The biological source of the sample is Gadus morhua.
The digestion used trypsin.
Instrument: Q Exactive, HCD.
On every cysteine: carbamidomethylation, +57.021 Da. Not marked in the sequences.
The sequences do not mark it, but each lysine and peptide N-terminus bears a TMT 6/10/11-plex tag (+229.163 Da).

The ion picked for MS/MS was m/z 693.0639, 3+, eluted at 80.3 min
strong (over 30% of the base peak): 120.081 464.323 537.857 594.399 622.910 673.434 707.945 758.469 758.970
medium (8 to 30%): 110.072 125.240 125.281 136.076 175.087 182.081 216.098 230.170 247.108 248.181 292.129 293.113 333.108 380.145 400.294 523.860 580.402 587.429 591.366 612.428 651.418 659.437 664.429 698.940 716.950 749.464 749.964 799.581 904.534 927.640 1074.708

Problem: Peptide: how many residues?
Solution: Peptide length = 14 residues.

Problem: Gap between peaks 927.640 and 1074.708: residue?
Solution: Gap of 147.068 observed, consistent with residue mass 147.068 for phenylalanine (F).

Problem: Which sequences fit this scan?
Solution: KVLQFLGTSTFSQY (very strong)

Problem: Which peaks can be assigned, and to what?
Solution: {"182.081": "y1", "587.429": "b1", "799.581": "b3", "400.294": "b3²⁺", "927.640": "b4", "464.323": "b4²⁺", "1074.708": "b5", "537.857": "b5²⁺", "594.399": "b6²⁺", "622.910": "b7²⁺", "673.434": "b8²⁺", "716.950": "b9²⁺", "292.129": "y2-H2O", "293.113": "y2-NH3", "380.145": "y3-NH3", "664.429": "b8-H2O²⁺", "707.945": "b9-H2O²⁺", "758.469": "b10-H2O²⁺", "216.098": "internal-SQ", "120.081": "immonium F", "136.076": "immonium Y", "230.170": "cleaved tag", "758.970": "b10-H2O²⁺+i"}

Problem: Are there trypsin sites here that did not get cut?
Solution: The enzyme failed to cut after K1, giving a count of 1.